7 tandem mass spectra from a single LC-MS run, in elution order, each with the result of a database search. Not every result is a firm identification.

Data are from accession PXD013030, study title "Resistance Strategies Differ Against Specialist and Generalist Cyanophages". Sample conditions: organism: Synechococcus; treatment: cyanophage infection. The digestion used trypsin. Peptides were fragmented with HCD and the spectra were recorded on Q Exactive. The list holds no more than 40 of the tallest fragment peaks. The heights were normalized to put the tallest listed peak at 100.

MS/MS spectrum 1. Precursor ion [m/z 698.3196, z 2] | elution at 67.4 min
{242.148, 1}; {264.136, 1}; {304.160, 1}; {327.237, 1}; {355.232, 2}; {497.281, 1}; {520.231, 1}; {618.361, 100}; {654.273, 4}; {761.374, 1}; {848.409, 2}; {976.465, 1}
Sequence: EAAM[+15.9949]QSGAITDER at M+1
Confidence: very likely, 90%
Next best: none
Identified fragments: y2 (304.160) | y4 (520.231) | y7 (761.374) | y8 (848.409) | y9 (976.465)

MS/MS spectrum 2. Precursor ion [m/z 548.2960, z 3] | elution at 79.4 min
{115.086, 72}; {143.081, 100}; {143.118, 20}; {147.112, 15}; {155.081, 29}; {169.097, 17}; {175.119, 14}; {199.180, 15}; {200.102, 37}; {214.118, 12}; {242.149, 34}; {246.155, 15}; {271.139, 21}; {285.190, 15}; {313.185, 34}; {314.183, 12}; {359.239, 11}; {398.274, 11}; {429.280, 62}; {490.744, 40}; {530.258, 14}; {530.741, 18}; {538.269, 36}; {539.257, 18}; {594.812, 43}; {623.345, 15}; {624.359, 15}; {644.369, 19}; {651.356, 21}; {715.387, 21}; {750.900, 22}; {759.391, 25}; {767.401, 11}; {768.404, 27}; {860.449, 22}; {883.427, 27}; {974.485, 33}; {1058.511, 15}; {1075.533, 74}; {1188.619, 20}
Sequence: AAAGALITNTNSQPK[+58.0055]K
Confidence: likely, 70%
Next best: none
Identified fragments: y1 (147.112) | y6 (759.391) | y7 (860.449) | y8 (974.485) | y9 (1075.533) | y9^2+ (538.269) | y10 (1188.619) | y10^2+ (594.812) | y11^2+ (651.356) | y13^2+ (715.387) | y14^2+ (750.900) | b2 (143.081) | b3 (214.118) | b4 (271.139) | y9-NH3 (1058.511) | a2 (115.086) | internal AAG (200.102) | internal GAL (242.149) | internal AGAL (313.185)

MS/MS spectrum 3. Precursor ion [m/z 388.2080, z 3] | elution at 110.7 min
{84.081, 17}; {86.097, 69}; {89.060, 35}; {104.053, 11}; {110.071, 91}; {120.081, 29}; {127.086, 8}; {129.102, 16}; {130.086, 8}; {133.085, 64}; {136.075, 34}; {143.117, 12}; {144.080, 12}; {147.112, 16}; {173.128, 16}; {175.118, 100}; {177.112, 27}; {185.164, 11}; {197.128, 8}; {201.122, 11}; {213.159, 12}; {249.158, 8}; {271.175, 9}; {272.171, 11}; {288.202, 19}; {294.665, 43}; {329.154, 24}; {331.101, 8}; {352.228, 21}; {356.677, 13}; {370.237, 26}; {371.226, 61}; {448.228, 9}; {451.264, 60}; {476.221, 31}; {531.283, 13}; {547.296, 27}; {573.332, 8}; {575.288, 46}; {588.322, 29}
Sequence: [+57.0215]-RDFVHYLR
Confidence: toss-up, 50%
Next best: RD[+57.0215]FVHYLR - long shot, 20%
The fragments leave the site open.
Identified fragments (first sequence): y1 (175.118) | y2 (288.202) | y3 (451.264) | y4 (588.322) | y4^2+ (294.665) | b2 (329.154) | b3 (476.221) | b4 (575.288) | b5^2+ (356.677) | y2-NH3 (271.175) | a3 (448.228) | a4 (547.296) | Imm-L/I (86.097) | Imm-H (110.071) | Imm-F (120.081) | Imm-Y (136.075)

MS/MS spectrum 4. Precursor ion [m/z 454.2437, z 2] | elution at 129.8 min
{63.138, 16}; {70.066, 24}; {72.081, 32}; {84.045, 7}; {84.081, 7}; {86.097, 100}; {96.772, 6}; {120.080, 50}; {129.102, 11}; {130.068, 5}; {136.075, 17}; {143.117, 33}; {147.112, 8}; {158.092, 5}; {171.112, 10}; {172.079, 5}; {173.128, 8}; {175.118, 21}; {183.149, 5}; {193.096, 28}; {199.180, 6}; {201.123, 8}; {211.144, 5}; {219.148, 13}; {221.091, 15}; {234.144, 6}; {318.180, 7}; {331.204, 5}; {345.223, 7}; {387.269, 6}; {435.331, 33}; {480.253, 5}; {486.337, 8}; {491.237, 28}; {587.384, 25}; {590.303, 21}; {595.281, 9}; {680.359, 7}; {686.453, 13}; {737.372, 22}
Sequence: GLFVC[+57.0215]GVR
Confidence: near certain, 99%
Next best: none
Error: -1.9 ppm
Identified fragments: y1 (175.118) | y3 (331.204) | y4 (491.237) | y5 (590.303) | y6 (737.372) | b2 (171.112) | b3 (318.180) | y1-NH3 (158.092) | a2 (143.117) | Imm-V (72.081) | Imm-L/I (86.097) | Imm-F (120.080)

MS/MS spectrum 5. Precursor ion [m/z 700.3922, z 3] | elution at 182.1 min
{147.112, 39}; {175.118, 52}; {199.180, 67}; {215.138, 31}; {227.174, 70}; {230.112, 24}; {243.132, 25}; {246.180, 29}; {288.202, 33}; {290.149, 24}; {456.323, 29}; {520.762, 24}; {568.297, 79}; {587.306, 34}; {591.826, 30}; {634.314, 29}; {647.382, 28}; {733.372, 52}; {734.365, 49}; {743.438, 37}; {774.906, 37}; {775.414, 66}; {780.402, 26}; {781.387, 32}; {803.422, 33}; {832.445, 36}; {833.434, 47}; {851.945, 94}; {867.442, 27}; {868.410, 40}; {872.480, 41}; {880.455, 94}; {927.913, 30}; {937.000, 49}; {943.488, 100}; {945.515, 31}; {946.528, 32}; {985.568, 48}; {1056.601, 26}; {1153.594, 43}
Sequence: LLLGPGPSNAH[+57.0215]PTVLEALSR
Confidence: long shot, 35%
Next best: none
Identified fragments: y1 (175.118) | y9 (985.568) | y14^2+ (774.906) | y15^2+ (803.422) | y16^2+ (851.945) | y17^2+ (880.455) | y17^3+ (587.306) | y18^2+ (937.000) | b2 (227.174) | b9-NH3 (832.445) | a2 (199.180) | y14^2+ 13C (775.414)

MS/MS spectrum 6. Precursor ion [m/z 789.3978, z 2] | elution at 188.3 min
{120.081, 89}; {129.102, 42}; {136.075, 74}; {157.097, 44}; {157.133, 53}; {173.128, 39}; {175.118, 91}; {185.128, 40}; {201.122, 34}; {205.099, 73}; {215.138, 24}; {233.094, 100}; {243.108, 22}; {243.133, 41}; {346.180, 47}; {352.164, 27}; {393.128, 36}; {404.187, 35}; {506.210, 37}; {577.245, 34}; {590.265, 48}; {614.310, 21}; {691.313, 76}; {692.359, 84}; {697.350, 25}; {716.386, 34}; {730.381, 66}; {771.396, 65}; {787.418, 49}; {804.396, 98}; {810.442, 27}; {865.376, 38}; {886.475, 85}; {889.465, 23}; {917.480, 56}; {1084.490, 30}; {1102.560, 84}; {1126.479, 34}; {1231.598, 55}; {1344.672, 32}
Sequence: TMLEGQILTWGGDR at M+1
Confidence: near certain, 99%
Next best: none
Identified fragments: y1 (175.118) | y4 (404.187) | y5 (590.265) | y6 (691.313) | y7 (804.396) | y8 (917.480) | y10 (1102.560) | y11 (1231.598) | y12 (1344.672) | b2 (233.094) | b3 (346.180) | a2 (205.099) | internal LT (215.138) | internal LE (243.133)

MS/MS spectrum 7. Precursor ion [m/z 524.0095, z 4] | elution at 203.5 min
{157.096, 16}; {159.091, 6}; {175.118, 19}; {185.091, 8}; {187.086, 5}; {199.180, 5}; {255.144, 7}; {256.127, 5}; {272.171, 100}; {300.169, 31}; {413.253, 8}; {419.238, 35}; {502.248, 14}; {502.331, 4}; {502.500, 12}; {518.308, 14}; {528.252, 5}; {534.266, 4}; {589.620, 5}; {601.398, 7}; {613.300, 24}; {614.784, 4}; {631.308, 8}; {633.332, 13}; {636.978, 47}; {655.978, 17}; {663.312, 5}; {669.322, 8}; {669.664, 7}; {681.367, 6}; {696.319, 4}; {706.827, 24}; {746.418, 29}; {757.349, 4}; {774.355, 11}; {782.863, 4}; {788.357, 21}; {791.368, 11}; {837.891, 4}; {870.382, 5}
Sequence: SPAAGKPFFLVGSDYVFPR plus a calcium ion in place of two protons (+37.947 Da), site not determined
Confidence: very likely, 90%
Next best: none
Identified fragments: y1 (175.118) | y2 (272.171) | y3 (419.238) | y4 (518.308) | y5 (681.367) | y13^2+ (791.368) | y15^3+ (589.620) | y16^3+ (613.300) | y17^3+ (636.978) | y18^4+ (502.248) | b2 (185.091) | b3 (256.127) | b14^2+ (706.827) | b15^2+ (788.357) | b16^2+ (837.891) | y2-NH3 (255.144) | y13-NH3^2+ (782.863) | a2 (157.096) | y18^4+ 13C (502.500)